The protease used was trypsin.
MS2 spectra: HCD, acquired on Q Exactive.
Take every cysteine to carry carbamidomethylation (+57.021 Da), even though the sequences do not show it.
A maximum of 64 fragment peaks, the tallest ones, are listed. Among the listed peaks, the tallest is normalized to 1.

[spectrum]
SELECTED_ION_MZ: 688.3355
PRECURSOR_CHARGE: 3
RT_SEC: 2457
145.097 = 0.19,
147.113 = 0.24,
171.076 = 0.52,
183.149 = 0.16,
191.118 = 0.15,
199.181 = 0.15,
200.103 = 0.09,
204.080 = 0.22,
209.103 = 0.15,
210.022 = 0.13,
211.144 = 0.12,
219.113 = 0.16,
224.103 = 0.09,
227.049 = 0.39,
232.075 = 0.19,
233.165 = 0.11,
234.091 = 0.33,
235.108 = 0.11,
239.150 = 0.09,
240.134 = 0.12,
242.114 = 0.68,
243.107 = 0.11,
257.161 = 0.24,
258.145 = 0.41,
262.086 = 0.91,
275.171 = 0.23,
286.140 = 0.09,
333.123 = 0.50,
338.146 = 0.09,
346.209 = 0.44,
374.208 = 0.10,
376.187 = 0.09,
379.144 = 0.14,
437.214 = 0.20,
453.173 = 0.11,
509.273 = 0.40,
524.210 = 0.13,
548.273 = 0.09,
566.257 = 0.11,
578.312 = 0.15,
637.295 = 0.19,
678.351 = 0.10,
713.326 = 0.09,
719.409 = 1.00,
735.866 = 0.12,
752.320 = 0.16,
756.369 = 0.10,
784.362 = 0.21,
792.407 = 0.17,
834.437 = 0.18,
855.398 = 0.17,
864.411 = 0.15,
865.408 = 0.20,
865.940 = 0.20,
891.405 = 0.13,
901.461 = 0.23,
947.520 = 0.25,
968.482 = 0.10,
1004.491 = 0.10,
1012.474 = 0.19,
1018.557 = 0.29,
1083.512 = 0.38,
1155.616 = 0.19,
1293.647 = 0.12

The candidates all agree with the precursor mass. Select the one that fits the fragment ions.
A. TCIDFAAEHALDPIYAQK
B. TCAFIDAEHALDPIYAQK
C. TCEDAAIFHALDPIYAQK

Answer: B
How many b and y ions match? 13 for A, 17 for B and 12 for C.

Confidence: 99%
Peak identities:
719.409	y6
262.086	b2
333.123	b3
346.209	y3
258.145	y2-NH3
509.273	y4
234.091	a2
1018.557	y9
947.520	y8
257.161	y2-H2O
147.113	y1
901.461	y16++
275.171	y2
204.080	int(CA-CO)
865.940	y15++
437.214	int(HALD)
232.075	int(CA)
1155.616	y10
834.437	y7
792.407	y14++
219.113	int(AF)
183.149	int(PI-CO)
578.312	y10++
191.118	int(AF-CO)
209.103	int(HA)
379.144	int(CAF)
735.866	y13++
211.144	int(PI)
235.108	int(YA)
453.173	int(DAEH)
374.208	int(PIY)
678.351	y12++
338.146	int(AEH)
200.103	int(AQ)
376.187	int(FID)